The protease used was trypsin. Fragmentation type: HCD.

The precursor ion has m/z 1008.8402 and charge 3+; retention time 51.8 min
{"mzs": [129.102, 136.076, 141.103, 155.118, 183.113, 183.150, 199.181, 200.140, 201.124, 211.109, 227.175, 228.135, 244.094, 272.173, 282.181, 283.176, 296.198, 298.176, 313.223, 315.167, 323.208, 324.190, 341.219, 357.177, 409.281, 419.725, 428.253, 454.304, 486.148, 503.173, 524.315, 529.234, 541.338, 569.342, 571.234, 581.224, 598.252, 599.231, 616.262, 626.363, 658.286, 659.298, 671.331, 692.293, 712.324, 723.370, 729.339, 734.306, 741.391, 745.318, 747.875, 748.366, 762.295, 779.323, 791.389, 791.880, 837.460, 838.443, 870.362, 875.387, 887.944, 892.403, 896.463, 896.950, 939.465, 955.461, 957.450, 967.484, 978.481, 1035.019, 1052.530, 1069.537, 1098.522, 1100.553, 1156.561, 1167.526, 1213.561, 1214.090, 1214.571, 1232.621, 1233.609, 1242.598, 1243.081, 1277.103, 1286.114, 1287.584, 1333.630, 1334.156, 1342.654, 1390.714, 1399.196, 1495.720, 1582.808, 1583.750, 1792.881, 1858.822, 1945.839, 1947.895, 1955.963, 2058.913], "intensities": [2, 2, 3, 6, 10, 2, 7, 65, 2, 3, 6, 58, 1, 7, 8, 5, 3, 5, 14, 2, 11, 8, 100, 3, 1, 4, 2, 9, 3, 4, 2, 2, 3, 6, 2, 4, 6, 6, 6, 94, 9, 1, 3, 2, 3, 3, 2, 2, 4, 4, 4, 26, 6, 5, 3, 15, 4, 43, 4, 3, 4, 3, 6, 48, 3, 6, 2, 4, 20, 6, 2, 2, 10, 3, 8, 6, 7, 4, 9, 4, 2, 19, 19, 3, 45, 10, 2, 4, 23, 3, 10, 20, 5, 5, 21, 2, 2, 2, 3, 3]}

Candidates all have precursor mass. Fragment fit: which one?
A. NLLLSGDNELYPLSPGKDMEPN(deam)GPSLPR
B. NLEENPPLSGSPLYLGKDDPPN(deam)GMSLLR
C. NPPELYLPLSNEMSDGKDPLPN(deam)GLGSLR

A.

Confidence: 0.99
Fragment assignments: b3 341.22, y6 626.36, a2 200.14, b2 228.14, y17²⁺ 896.95, y24²⁺ 1286.11, y8 838.44, y14²⁺ 748.37, y25²⁺ 1342.65, y17 1792.88, y14 1495.72, y18²⁺ 978.48, y23²⁺ 1242.60, y15²⁺ 791.88, a3 313.22, b3-H2O 323.21, y26²⁺ 1399.20, internal-LS-H2O 183.11, y10 1098.52, b4 454.30, y11 M+1 1214.57, internal-PGKDME 658.29, b3-NH3 324.19, y21²⁺ 1156.56, y2 272.17, y11 1213.56, internal-LL-CO 199.18, y5 569.34, internal-LL 227.18, y19²⁺ 1035.02, internal-PGK 283.18, internal-PLS 298.18, y8²⁺ 419.73, y17-H2O²⁺ 887.94, y22²⁺ 1214.09, y25-NH3²⁺ 1334.16, y9 967.48, y7 741.39, b11 1232.62, b24²⁺ 1277.10, b5 541.34, y7-H2O 723.37, internal-NEL 357.18, y12²⁺ 671.33, b2-NH3 211.11, y18 1955.96, b5-NH3 524.32, imm Y 136.08, internal-LS 201.12, b10-NH3 1052.53, y25-H2O²⁺ 1333.63, b10 1069.54, internal-NE 244.09